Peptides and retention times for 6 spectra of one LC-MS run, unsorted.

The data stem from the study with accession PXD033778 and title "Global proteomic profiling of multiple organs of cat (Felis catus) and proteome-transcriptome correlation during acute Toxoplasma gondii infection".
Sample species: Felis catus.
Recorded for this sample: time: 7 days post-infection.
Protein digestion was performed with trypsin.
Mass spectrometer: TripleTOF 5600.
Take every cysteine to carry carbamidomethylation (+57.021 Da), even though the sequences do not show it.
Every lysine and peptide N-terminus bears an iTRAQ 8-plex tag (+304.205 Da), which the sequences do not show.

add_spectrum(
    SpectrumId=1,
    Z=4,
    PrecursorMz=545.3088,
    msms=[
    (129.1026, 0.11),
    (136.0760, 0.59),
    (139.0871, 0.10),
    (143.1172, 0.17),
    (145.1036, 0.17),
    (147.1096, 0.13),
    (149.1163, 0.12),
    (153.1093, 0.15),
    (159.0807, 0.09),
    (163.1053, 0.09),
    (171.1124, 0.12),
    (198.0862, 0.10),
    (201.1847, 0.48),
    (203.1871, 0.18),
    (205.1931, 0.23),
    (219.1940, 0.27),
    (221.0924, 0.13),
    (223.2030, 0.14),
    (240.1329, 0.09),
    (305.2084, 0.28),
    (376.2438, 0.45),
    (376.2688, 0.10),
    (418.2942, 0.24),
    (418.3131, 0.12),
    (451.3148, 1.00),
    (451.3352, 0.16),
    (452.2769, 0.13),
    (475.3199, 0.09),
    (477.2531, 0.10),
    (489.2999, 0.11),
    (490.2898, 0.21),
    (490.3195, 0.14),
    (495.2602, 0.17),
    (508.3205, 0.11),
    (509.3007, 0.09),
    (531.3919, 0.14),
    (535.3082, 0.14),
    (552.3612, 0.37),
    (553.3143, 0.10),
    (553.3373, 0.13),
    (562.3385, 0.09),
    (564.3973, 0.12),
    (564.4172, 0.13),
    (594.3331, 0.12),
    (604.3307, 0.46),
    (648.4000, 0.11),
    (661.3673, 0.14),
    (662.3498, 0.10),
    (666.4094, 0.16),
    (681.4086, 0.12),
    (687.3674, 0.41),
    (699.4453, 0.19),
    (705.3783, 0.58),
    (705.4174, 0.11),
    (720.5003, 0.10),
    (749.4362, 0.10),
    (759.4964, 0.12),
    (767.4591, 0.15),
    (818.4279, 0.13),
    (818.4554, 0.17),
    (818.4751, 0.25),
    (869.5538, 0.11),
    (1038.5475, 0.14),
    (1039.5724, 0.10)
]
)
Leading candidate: ANNTLYGLSAGIFTK
Estimated confidence: very strong, 99%
Fragment matches: 451.31 = y1; 136.08 = Imm-Y; 705.38 = b4; 604.33 = b3; 376.24 = b1; 687.37 = b4-H2O; 552.36 = y2; 305.21 = intact tag; 490.29 = b2; 818.46 = b5; 143.12 = internal GL-CO; 1038.55 = b7; 221.09 = internal YG; 171.11 = internal GL; 562.34 = y8-NH3++
tR = 44.0 min

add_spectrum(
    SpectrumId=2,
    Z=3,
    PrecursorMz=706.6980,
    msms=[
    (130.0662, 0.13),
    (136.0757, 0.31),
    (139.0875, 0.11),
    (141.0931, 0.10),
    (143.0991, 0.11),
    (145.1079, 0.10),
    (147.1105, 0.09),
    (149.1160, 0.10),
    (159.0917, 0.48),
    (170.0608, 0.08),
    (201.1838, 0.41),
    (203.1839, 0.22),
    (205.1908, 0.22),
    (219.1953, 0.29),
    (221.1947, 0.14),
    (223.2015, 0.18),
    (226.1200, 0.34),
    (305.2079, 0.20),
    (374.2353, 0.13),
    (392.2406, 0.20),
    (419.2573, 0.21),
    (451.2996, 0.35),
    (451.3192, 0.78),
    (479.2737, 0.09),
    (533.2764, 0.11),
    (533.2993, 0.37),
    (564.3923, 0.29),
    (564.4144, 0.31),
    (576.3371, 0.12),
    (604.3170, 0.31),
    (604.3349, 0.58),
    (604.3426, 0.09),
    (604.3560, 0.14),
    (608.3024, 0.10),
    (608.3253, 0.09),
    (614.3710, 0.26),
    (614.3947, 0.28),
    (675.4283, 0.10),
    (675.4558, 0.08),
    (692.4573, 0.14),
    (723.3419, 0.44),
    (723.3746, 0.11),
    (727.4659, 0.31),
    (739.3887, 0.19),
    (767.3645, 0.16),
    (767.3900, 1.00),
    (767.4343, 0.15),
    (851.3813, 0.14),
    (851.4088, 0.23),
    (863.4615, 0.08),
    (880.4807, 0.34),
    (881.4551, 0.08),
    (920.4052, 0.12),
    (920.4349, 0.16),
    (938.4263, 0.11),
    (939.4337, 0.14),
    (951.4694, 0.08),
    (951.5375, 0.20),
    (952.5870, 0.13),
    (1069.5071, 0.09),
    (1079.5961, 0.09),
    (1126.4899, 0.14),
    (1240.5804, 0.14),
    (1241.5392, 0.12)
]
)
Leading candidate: SSEDQSMGNWQIK
Estimated confidence: very strong, 99%
Fragment matches: 451.32 = y1; 159.09 = Imm-W; 723.34 = b4; 564.39 = y2; 851.41 = b5; 392.24 = b1; 920.43 = b6-H2O; 692.46 = y3; 1126.49 = b8; 938.43 = b6; 675.43 = y3-NH3; 608.33 = b3; 479.27 = b2
tR = 30.0 min

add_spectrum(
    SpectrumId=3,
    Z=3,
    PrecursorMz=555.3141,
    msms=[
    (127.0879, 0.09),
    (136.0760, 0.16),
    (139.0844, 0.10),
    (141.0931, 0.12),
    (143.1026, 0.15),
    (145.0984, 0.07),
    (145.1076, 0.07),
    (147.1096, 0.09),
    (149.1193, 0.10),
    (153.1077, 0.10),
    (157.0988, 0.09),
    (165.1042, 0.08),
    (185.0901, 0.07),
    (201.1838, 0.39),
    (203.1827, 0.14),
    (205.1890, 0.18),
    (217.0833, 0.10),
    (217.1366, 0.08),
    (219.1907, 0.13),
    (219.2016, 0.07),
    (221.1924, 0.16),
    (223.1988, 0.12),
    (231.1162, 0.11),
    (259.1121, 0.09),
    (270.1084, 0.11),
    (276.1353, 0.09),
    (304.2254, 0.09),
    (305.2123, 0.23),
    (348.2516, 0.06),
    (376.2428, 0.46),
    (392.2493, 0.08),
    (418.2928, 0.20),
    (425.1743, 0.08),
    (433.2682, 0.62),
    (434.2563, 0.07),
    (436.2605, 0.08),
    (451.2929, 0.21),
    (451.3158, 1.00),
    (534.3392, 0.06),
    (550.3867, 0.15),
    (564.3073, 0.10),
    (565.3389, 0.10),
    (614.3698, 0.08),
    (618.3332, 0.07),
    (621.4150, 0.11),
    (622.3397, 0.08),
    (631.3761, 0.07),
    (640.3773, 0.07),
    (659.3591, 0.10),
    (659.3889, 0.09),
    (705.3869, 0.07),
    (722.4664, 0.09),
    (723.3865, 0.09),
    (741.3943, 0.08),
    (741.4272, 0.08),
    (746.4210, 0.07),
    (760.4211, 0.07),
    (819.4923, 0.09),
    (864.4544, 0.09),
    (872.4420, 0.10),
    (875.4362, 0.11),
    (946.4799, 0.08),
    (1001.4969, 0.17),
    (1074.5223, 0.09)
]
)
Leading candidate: SFTTMELVK
Estimated confidence: strong, 90%
Fragment matches: 451.32 = y1; 305.21 = intact tag; 1001.50 = b6; 550.39 = y2; 872.44 = b5; 723.39 = b4-H2O; 741.39 = b4; 622.34 = b3-H2O; 392.25 = b1
tR = 35.6 min

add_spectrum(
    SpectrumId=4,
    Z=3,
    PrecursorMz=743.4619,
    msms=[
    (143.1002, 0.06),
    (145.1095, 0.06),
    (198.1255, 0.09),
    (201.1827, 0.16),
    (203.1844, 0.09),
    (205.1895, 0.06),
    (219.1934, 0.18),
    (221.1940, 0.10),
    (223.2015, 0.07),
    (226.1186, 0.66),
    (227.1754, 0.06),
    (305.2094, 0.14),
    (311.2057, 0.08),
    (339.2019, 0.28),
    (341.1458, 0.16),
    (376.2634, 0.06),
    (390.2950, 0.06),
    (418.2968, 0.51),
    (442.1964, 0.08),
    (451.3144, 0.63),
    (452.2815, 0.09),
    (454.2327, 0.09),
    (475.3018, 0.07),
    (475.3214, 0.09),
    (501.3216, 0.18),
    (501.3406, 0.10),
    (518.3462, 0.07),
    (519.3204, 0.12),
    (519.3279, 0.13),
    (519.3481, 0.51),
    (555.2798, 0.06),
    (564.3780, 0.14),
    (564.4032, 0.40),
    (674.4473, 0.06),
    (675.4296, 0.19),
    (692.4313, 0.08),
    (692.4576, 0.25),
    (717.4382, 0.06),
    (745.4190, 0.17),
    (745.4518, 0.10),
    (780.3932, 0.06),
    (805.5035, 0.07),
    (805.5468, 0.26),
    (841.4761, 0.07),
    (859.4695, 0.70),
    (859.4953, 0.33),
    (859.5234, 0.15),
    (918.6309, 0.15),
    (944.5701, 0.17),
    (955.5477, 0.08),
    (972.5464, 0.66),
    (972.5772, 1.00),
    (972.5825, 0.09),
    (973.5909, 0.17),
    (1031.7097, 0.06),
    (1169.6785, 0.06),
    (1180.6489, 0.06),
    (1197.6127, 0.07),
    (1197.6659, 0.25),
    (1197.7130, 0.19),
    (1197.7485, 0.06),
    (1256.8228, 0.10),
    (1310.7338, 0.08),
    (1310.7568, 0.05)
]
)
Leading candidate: ITPENLPQILLQLK
Estimated confidence: very strong, 99%
Fragment matches: 972.58 = b6; 226.12 = internal PQ; 451.31 = y1; 418.30 = b1; 519.35 = b2; 564.40 = y2; 859.50 = b5; 339.20 = internal LPQ; 805.55 = y4; 1197.67 = b8; 692.46 = y3; 675.43 = y3-NH3; 944.57 = a6; 341.15 = internal PEN; 918.63 = y5; 501.34 = b2-H2O; 745.45 = b4; 1256.82 = y8; 454.23 = internal PENL; 198.13 = internal PQ-CO; 955.55 = b6-NH3; 442.20 = internal TPEN; 841.48 = b5-H2O; 227.18 = internal IL; 390.30 = a1; 1031.71 = y6; 1180.65 = b8-NH3; 674.45 = y3-H2O; 1169.68 = a8; 1310.76 = b9
tR = 52.5 min

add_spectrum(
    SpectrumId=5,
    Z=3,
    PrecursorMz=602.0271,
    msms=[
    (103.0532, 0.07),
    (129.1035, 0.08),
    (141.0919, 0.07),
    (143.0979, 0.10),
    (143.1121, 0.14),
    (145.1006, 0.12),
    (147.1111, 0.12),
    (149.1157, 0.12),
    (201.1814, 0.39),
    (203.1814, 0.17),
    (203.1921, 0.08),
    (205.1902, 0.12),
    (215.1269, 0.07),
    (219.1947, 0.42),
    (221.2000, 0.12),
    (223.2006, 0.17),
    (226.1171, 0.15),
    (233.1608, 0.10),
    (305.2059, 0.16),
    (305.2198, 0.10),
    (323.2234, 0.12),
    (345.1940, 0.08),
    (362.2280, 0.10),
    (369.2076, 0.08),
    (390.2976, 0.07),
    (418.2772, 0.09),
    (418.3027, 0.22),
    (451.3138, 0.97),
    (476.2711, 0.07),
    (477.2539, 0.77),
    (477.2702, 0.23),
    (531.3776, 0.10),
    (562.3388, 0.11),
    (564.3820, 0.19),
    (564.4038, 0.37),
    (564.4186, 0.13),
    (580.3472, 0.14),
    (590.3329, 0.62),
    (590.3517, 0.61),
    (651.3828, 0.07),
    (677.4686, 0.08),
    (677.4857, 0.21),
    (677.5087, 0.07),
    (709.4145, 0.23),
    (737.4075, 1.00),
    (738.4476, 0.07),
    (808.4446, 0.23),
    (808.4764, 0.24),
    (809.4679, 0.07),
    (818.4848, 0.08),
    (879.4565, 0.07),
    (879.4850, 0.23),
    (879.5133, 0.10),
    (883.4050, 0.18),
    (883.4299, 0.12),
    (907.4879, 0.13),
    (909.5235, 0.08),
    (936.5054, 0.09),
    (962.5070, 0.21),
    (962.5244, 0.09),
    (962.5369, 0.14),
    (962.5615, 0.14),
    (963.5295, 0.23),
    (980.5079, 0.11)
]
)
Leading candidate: GDLFAATFLIK
Estimated confidence: very strong, 99%
Fragment matches: 737.41 = b4; 451.31 = y1; 477.25 = b2; 590.35 = b3; 564.40 = y2; 879.49 = b6; 709.41 = a4; 808.44 = b5; 677.49 = y3; 562.34 = a3; 362.23 = b1; 962.52 = b7-H2O
tR = 49.5 min

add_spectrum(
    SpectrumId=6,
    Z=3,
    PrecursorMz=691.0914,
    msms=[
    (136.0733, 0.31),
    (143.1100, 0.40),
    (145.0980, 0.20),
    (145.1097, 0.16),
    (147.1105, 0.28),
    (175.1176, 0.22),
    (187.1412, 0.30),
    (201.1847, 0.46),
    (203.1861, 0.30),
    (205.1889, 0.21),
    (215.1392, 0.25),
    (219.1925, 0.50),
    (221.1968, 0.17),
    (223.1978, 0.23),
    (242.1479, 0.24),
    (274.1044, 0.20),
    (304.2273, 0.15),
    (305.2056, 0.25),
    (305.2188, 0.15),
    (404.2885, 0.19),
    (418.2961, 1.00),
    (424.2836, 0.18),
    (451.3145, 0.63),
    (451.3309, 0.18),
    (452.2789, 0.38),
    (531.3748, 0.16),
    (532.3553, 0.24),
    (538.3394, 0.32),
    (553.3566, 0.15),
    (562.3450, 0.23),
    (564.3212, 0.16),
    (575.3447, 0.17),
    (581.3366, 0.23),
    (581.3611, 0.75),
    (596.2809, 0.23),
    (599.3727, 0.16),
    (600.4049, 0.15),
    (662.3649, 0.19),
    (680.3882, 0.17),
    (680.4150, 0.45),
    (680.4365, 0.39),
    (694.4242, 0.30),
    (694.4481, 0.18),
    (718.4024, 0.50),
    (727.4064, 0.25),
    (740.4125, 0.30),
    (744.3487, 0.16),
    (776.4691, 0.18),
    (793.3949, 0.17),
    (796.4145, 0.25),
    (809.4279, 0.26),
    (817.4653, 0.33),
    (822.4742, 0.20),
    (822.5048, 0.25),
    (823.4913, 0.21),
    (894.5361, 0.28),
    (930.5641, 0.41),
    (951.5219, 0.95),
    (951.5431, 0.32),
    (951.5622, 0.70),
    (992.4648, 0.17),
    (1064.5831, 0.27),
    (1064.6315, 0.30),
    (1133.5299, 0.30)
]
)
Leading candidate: LYLQELITITQK
Estimated confidence: very strong, 99%
Fragment matches: 418.30 = b1; 581.36 = b2; 451.31 = y1; 680.42 = y3; 951.54 = b5; 136.07 = Imm-Y; 1064.63 = b6; 822.50 = b4; 562.35 = y2-NH3; 694.45 = b3; 553.36 = a2
tR = 50.5 min